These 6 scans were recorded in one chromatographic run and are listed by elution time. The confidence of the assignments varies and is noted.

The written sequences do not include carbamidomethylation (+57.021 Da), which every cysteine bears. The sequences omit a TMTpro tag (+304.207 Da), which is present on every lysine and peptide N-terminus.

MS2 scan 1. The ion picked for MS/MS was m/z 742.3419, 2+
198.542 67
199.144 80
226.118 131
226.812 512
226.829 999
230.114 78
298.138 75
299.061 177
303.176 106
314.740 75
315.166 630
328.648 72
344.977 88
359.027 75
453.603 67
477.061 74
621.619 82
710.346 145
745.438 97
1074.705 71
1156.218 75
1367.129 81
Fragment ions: nothing assigned
Assignment: unknown

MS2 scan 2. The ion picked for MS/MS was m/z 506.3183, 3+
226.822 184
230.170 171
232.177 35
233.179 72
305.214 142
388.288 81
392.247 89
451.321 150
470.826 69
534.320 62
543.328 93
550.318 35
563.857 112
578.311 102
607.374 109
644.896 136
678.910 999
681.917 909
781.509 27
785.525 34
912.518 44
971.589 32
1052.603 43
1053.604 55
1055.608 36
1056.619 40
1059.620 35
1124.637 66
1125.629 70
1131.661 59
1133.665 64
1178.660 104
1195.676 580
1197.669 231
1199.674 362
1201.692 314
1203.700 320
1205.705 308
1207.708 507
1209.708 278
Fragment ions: nothing assigned
Assignment: none found

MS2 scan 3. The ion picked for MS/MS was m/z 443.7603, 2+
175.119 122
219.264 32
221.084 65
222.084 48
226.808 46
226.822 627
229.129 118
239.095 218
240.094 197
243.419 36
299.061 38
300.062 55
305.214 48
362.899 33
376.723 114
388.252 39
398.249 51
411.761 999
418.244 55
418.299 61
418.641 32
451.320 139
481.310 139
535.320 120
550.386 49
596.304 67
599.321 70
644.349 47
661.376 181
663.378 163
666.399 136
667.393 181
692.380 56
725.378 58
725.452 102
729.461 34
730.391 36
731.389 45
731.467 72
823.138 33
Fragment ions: nothing assigned
Assignment: no reliable match

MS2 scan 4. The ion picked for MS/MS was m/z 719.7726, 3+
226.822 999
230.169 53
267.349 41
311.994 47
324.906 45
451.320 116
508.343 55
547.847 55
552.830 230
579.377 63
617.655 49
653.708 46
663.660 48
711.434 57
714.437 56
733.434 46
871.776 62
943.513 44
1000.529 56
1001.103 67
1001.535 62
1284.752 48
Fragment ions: nothing assigned
Assignment: not identified

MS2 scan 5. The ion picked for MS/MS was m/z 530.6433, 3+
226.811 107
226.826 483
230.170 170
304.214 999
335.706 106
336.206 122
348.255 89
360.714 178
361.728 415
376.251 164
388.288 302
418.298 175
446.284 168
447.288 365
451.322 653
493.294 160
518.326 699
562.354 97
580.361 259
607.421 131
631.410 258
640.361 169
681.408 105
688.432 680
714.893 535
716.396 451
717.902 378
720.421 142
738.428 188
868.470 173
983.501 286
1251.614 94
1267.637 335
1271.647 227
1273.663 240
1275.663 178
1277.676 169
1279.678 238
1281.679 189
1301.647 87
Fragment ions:
348.26: a_1
360.71: y_4-H2O++
376.25: b_1
447.29: b_2
451.32: y_1
518.33: b_3
562.35: y_2-H2O
580.36: y_2
631.41: b_4
681.41: y_3
688.43: b_5
720.42: y_4-H2O
738.43: y_4
Assignment: AAALGYGTEK via the M+1 peak (prob. 0.90)

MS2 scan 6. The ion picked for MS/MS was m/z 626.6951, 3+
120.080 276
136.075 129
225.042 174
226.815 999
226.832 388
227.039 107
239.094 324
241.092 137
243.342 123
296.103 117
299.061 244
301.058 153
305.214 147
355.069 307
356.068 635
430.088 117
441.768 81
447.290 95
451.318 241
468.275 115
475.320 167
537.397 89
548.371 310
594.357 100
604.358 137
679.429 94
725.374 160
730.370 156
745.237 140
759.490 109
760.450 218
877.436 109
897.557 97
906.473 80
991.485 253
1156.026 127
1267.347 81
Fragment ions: nothing assigned
Assignment: none found

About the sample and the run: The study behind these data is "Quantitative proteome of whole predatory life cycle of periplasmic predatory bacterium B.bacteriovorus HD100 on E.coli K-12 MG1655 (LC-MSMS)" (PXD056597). The sample analysed here came from Bdellovibrio bacteriovorus HD100. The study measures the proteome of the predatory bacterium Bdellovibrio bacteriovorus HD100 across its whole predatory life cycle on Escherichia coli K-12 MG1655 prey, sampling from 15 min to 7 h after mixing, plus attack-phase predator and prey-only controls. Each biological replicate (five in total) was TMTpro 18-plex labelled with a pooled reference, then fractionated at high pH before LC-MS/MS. Protease used: trypsin. The mass spectrometer used for acquisition was Orbitrap Fusion Lumos.